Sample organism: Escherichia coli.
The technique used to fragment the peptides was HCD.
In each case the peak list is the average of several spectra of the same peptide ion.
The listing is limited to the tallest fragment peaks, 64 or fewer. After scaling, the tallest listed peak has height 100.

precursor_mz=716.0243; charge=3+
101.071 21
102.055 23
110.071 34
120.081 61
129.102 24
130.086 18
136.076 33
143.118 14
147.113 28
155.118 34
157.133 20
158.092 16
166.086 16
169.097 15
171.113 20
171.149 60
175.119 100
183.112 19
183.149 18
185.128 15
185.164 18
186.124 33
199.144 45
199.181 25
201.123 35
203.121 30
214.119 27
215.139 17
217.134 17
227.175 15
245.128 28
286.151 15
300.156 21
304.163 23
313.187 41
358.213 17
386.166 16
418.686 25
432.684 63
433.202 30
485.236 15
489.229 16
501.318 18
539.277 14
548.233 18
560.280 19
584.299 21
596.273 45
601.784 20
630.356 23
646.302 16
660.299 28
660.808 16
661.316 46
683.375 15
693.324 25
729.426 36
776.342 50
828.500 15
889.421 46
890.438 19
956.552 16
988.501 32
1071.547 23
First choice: VVN[Deamidated]VGDVVEVM[Oxidation]VLDIDEER (prob. 0.99)
PTMs: deamidation on N3 and oxidation on M11 | Molecular formula: C91H152N22O35S | Calculated monoisotopic mass: 2145.0511 Da | Share of listed intensity explained: 32% | Bonds covered: 9 of 18 | Source protein: Small ribosomal subunit protein bS1 (rpsA, P0AG67) | Organism: Escherichia coli | Stretches of unproven order: N3-M11
Interpreted peaks:
101.071 21 n/a
102.055 23 imm(E)
110.071 34 n/a
120.081 61 n/a
129.102 24 n/a
130.086 18 n/a
136.076 33 n/a
143.118 14 n/a
147.113 28 n/a
155.118 34 n/a
157.133 20 n/a
158.092 16 y1-NH3
166.086 16 n/a
169.097 15 n/a
171.113 20 n/a
171.149 60 a2
175.119 100 y1
183.112 19 n/a
183.149 18 n/a
185.128 15 n/a
185.164 18 n/a
186.124 33 n/a
199.144 45 b2
199.181 25 n/a
201.123 35 n/a
203.121 30 n/a
214.119 27 n/a
215.139 17 n/a
217.134 17 n/a
227.175 15 n/a
245.128 28 n/a
286.151 15 y2-H2O
300.156 21 n/a
304.163 23 y2
313.187 41 n/a
358.213 17 n/a
386.166 16 n/a
418.686 25 n/a
432.684 63 n/a
433.202 30 y3
485.236 15 n/a
489.229 16 n/a
501.318 18 n/a
539.277 14 n/a
548.233 18 y4
560.280 19 n/a
584.299 21 n/a
596.273 45 n/a
601.784 20 n/a
630.356 23 n/a
646.302 16 n/a
660.299 28 n/a
660.808 16 n/a
661.316 46 y5
683.375 15 n/a
693.324 25 n/a
729.426 36 n/a
776.342 50 y6
828.500 15 n/a
889.421 46 y7
890.438 19 y7 13C
956.552 16 n/a
988.501 32 y8
1071.547 23 y9-CH4SO